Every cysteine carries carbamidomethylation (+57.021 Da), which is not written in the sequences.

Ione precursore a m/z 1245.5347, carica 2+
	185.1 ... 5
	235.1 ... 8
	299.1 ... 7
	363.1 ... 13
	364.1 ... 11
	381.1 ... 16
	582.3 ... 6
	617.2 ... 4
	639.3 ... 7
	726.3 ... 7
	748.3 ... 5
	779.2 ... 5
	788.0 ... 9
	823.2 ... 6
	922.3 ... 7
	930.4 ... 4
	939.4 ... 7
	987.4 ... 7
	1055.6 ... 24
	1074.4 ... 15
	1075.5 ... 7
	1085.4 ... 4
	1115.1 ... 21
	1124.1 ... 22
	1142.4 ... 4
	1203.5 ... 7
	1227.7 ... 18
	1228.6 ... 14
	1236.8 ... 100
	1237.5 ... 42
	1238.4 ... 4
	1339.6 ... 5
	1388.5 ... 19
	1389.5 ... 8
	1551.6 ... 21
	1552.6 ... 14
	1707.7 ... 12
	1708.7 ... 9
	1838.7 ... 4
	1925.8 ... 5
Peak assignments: 185.1 is y1; 299.1 is y2; 582.3 is y5; 639.3 is y6; 726.3 is y7; 930.4 is y9; 987.4 is y10; 1074.4 is y11; 1203.5 is y12; 1388.5 is y14; 1551.6 is y15; 1707.7 is y17; 1838.7 is y18; 1925.8 is y19; 1055.6 is y21++; 1124.1 is y22++; 381.1 is b3; 939.4 is b9; 1115.1 is y22-H2O++; 363.1 is b3-H2O; 823.2 is b8-NH3; 922.3 is b9-NH3; 1085.4 is b10-NH3; 1142.4 is b11-NH3; 1236.8 is p-H2O++; 1237.5 is p-NH3++; 1075.5 is y11 isotope; 1389.5 is y14 isotope; 1552.6 is y15 isotope; 1708.7 is y17 isotope
Match: QDHPSSMGVYGQESGGFSGPGENR[+10.0083] - 99%
From protein: RNA-binding protein EWS (EWSR1, Q01844); Neutral mass: 2489.055 Da; Residues whose order the peaks leave open: Q1-D2, P4-S5, G8-V9, G11-Q12, G16-F17, P20-E22

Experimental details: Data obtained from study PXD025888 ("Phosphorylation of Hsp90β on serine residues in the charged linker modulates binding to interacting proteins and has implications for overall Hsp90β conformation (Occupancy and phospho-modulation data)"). The specimen is from Homo sapiens. Mass spectrometer: Orbitrap Fusion. Fragments were measured at unit resolution, so match them within 0.5 m/z.